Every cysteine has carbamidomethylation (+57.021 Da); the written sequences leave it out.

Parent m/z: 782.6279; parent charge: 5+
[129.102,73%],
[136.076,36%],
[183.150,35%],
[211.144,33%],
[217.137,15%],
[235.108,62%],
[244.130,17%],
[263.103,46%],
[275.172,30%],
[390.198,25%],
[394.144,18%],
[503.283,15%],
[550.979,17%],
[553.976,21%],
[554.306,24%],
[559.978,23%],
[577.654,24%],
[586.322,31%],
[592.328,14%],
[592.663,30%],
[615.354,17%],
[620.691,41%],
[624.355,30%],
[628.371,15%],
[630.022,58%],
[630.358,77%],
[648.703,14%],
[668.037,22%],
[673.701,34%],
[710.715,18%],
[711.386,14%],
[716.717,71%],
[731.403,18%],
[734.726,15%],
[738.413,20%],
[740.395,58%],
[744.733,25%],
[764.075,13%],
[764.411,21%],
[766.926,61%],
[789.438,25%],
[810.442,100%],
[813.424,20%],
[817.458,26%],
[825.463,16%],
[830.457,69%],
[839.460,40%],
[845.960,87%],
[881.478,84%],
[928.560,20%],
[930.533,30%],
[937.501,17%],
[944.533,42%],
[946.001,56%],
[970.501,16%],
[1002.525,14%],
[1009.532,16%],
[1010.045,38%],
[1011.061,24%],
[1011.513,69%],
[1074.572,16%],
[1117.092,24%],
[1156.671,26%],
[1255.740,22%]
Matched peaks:
136.076 immonium Y
183.150 PL-CO internal
211.144 PL internal
244.130 DK internal
275.172 y3
390.198 y4
503.283 y5
559.978 b15 3+
592.328 b16 3+
628.371 y12 2+
630.022 b17 3+
630.358 b17 3+ isotope
673.701 b18 3+
716.717 b19 3+
738.413 y14 2+
740.395 b20 3+
744.733 y22 3+
764.075 b21 3+
764.411 b21 3+ isotope
766.926 y15 2+
810.442 y16 2+
813.424 b7
830.457 b15-H2O 2+
839.460 b15 2+
845.960 y17 2+
881.478 y18 2+
928.560 y9
944.533 b17 2+
946.001 y19 2+
1010.045 b18 2+
1011.513 y20 2+
1074.572 b19 2+
1156.671 y11
1255.740 y12
Peptide: DRKANVEHRAKTGLTPLMEAASGGYVEVGRVLLDKGA
P(correct): 0.90
Close rivals: none close
Mods: none | Calculated mass: 3908.0691 Da | Precursor mass error: +8.7 ppm | Cleavages seen: 16 of 36 | Measured neutral mass: 3908.103 Da

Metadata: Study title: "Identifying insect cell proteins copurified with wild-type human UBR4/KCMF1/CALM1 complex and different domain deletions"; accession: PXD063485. The sample comes from Trichoplusia ni. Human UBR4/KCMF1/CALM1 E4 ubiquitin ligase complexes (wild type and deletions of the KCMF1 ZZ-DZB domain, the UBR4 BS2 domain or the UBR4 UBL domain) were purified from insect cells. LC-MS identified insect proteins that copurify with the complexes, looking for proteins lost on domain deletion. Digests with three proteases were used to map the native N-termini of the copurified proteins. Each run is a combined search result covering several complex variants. Sample details: strain: High Five cells; material: purified recombinant human UBR4/KCMF1/CALM1 complex with copurified insect proteins; extract: HisTrap affinity and size-exclusion purification. Enzymatic digestion was performed using Asp-N. Fragmentation: HCD; instrument: Orbitrap Exploris 480.